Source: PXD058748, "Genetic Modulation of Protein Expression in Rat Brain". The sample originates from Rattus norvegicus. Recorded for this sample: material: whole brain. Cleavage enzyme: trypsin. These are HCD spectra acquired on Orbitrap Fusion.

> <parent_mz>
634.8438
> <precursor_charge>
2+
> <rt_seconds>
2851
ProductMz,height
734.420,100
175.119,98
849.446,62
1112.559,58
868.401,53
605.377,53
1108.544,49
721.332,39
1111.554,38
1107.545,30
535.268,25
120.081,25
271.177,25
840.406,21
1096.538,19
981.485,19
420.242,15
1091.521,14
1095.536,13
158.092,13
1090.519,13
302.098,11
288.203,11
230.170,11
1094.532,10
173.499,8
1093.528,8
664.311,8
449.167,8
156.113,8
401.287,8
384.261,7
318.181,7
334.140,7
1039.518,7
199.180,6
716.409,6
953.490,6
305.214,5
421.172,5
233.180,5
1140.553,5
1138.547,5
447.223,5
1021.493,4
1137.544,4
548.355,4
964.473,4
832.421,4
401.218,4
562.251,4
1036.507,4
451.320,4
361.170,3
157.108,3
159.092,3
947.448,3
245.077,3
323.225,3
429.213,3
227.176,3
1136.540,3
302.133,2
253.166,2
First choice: [TMTpro]-DDEGFIIR, probability 99%
Formula: C50[13C]7H90N12[15N]2O18 | Calculated monoisotopic mass: 1267.6733 Da | Precursor error: -0.2 ppm | Intensity explained: 65% | Bond coverage: 7 of 7 | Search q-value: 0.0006 | Order not shown by the fragments: none
Annotated peaks: y1 (175.12); y2 (288.20); y3 (401.29); y4 (548.36); y5 (605.38); y6 (734.42); y7 (849.45); b1 (420.24); b2 (535.27); b3 (664.31); b4 (721.33); b5 (868.40); b6 (981.49); y1-H2O (157.11); y1-NH3 (158.09); y2-NH3 (271.18); y3-NH3 (384.26); y6-H2O (716.41); y7-NH3 (832.42); a5 (840.41); a6 (953.49); internal II-CO (199.18); internal II (227.18); internal DE (245.08); internal DEG (302.10); internal GFI (318.18); internal EGF (334.14); internal EGFI (447.22); internal DEGF (449.17); F immonium (120.08); tag ion (305.21)